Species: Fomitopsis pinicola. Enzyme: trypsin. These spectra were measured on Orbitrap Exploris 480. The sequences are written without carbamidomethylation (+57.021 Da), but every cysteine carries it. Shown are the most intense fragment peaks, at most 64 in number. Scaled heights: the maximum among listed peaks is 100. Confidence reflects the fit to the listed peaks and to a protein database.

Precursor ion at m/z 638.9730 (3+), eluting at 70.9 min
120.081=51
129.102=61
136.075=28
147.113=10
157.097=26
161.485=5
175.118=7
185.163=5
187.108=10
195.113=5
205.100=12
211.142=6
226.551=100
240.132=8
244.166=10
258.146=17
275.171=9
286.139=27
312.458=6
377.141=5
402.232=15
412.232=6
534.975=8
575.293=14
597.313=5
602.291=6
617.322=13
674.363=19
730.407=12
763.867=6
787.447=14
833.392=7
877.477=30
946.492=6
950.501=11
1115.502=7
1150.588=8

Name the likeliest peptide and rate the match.
1. GVTMDGGFAEYIVYHQK [high, 99%]

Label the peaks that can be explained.
129.102,a2
120.081,imm(F)
136.075,imm(Y)
157.097,b2
674.363,y5
258.146,b3
575.293,y4
787.447,y6
147.113,y1
275.171,y2
1150.588,y9
240.132,b3-H2O
763.867,y13++
412.232,y3
Probably co-isolated: GDLLFLTNPSAK, 2+, precursor 638.35. Ions: b3 286.139, y4 402.232, y6 617.322, y7 730.407, y8 877.477